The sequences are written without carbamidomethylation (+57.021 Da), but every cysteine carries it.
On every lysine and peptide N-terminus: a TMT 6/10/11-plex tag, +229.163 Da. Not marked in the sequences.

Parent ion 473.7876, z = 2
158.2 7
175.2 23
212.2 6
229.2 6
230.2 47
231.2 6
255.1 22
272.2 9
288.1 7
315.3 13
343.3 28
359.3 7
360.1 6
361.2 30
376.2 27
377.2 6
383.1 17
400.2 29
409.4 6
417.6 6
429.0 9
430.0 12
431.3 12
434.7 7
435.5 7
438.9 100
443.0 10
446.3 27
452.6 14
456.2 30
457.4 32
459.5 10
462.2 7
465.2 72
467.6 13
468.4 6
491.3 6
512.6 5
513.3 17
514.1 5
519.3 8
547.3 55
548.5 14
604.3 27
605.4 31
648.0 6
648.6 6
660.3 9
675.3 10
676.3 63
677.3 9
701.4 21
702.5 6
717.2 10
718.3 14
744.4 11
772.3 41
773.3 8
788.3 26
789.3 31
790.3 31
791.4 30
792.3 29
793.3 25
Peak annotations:
m/z 547.3: b3
m/z 772.3: b6
m/z 457.4: y5
m/z 400.2: y4
m/z 343.3: y3
m/z 604.3: b4
m/z 175.2: y1
m/z 701.4: b5
m/z 383.1: y4-NH3
m/z 548.5: b3 M+1
m/z 519.3: a3
m/z 773.3: b6 M+1
m/z 462.2: a2
m/z 158.2: y1-NH3
m/z 702.5: b5 M+1
Best hit: FLGGPAR (confidence 40%); else LGFPGAR (confidence 30%)
More than one peptide fits the precursor and some of the fragments.
Observed mass: 945.561 Da

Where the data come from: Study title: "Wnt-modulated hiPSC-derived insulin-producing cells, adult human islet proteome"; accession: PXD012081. Species sampled: Homo sapiens. Digestion was done with trypsin. MS2 spectra: CID, acquired on Orbitrap Fusion. The fragment scans are low resolution (about ±0.5 m/z).